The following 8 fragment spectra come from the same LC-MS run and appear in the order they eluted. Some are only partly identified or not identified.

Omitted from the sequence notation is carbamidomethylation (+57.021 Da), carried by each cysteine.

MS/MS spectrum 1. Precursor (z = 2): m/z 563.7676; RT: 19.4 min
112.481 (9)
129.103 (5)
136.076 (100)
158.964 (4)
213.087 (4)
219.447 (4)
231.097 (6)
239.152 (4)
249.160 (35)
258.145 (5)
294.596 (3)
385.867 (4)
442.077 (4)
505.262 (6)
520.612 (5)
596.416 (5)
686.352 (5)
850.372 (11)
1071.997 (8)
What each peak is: no assignments
What it could be: not identified

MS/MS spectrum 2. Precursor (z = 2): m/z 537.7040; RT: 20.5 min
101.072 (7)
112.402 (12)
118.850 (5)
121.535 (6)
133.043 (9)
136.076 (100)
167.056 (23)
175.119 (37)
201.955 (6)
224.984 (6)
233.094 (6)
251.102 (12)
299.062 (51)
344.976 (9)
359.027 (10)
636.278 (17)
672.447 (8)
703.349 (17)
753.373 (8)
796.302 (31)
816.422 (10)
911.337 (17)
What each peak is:
| m/z | ion |
|---|---|
| 175.119 | y1 |
| 636.278 | y5 |
| 796.302 | y6 |
| 911.337 | y7 |
| 251.102 | a2 |
| 101.072 | Imm-Q |
| 133.043 | Imm-C(cam) |
| 136.076 | Imm-Y |
What it could be:
- YDCSQMDR - probable, 90%
Modifications: only the fixed ones | Bond coverage: 4 of 7

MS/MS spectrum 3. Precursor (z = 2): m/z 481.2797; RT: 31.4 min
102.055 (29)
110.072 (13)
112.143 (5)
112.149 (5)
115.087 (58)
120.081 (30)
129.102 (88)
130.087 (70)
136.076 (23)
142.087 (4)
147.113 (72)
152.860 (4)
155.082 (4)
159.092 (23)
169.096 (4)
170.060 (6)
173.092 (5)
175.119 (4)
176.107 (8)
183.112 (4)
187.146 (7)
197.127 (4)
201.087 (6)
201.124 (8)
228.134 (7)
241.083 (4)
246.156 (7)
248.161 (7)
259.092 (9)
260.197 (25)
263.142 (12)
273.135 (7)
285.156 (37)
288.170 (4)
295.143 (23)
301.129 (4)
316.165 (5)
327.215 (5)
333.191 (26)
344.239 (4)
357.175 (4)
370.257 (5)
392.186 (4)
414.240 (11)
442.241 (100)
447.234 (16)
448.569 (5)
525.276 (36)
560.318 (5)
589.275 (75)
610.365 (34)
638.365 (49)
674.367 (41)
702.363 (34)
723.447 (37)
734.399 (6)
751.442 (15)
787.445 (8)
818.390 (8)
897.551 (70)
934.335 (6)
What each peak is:
| m/z | ion |
|---|---|
| 147.113 | y1 |
| 260.197 | y2 |
| 327.215 | b3 |
| 442.241 | b4 |
| 589.275 | b5 |
| 295.143 | b5^2 |
| 702.363 | b6 |
| 129.102 | y1-H2O |
| 130.087 | y1-NH3 |
| 787.445 | y7-H2O |
| 525.276 | b5-CH4SO |
| 638.365 | b6-CH4SO |
| 751.442 | b7-CH4SO |
| 674.367 | a6 |
What it could be:
- RAVDM[+15.9949]LLK - probable, 90%
Modifications: oxidation on M5 | Bond coverage: 5 of 7

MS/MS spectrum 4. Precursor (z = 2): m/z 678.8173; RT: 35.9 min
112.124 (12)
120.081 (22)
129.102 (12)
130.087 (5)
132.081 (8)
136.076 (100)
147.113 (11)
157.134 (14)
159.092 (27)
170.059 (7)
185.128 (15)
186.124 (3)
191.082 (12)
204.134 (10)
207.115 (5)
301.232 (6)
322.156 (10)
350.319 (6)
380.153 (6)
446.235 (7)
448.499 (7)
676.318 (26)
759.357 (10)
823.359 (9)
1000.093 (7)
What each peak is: no assignments
What it could be: unknown

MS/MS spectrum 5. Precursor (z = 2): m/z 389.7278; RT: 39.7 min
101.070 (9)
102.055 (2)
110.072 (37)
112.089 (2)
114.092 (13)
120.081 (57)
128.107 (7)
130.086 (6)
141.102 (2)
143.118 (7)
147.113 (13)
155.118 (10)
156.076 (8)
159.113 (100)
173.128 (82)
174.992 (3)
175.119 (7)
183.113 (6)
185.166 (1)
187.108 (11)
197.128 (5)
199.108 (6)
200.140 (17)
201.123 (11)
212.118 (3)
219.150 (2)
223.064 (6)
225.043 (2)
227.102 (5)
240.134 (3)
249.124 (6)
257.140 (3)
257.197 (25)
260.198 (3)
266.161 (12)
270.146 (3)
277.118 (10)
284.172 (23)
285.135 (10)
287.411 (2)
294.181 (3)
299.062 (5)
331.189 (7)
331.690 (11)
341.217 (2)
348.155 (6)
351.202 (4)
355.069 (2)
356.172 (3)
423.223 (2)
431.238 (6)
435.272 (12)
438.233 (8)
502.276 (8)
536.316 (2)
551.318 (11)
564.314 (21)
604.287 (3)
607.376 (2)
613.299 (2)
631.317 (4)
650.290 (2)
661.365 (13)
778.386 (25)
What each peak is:
| m/z | ion |
|---|---|
| 147.113 | y1 |
| 294.181 | y2 |
| 351.202 | y3 |
| 438.233 | y4 |
| 551.318 | y5 |
| 341.217 | b3 |
| 130.086 | y1-NH3 |
| 200.140 | a2 |
| 120.081 | Imm-F |
What it could be:
- NILSGFK - likely, 75%
- something else - unlikely, 25%

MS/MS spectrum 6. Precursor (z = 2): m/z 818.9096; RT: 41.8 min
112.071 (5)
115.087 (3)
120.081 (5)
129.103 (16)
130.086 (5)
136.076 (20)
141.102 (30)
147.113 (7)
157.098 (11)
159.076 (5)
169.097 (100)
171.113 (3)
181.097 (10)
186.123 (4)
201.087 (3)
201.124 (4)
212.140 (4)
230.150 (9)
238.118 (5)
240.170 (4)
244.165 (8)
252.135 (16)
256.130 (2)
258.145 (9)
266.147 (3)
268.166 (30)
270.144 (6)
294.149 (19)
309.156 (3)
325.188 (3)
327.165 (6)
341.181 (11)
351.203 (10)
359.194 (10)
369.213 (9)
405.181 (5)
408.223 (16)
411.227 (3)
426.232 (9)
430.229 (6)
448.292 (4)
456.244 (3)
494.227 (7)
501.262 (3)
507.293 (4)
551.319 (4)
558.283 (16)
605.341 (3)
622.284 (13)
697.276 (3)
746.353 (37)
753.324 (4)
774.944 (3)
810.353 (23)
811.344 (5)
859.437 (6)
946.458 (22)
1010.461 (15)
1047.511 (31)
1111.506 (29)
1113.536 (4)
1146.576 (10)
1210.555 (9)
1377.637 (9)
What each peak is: no assignments
What it could be: no peptide assigned
Several fragments fit a peptide of similar m/z: VGTPAVTSLGM[+15.9949]GAAEMK, 2+, precursor 818.41. Ions: y1 147.113, b2 157.098, b3 258.145, b5 426.232, y7 753.324, y8 810.353, y10 1010.461, y11 1111.506

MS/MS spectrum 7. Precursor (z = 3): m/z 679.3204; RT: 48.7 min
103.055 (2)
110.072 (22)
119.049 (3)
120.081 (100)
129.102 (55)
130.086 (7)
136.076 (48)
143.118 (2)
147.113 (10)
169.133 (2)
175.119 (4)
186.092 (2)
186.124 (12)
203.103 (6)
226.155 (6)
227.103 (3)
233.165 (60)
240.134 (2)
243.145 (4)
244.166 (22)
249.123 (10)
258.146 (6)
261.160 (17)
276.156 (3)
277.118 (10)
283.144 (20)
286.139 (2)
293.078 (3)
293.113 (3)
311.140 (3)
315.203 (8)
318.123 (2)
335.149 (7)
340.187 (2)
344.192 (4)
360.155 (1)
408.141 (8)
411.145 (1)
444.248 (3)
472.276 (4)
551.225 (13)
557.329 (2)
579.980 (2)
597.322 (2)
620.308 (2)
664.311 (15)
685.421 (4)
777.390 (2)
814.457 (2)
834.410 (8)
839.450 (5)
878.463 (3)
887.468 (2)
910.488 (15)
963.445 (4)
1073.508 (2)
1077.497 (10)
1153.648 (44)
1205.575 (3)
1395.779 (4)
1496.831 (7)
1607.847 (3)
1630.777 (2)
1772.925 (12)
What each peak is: no assignments
What it could be: no peptide assigned

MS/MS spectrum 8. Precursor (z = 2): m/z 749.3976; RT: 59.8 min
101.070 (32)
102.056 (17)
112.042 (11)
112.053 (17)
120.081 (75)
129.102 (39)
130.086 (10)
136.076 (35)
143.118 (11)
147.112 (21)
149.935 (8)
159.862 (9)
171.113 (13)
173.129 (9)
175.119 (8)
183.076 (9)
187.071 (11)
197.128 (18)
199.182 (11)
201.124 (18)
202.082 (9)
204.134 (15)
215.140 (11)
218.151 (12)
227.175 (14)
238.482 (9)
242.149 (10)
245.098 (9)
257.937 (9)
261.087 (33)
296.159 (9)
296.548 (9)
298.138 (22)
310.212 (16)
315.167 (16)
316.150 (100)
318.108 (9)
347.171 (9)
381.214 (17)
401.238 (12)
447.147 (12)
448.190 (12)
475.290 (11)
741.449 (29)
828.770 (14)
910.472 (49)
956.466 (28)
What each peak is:
| m/z | ion |
|---|---|
| 147.112 | y1 |
| 218.151 | y2 |
| 381.214 | y3 |
| 956.466 | y8 |
| 201.124 | b2 |
| 316.150 | b3 |
| 129.102 | y1-H2O |
| 130.086 | y1-NH3 |
| 298.138 | b3-H2O |
| 173.129 | a2 |
| 102.056 | Imm-E |
| 120.081 | Imm-F |
| 136.076 | Imm-Y |
What it could be:
- ISDLIIEADFYAK - probable, 85%
- something else - unlikely, 15%
Modifications: none | Bond coverage: 6 of 12

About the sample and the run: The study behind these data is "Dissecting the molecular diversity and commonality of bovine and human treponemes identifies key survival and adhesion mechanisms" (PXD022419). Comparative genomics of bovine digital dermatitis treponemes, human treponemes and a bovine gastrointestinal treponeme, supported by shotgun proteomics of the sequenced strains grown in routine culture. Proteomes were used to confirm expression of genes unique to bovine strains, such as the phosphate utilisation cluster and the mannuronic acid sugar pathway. The sample: organism: Treponema pedis; material: cell pellet. The protein sample was treated with trypsin for digestion. Acquisition instrument: Q Exactive.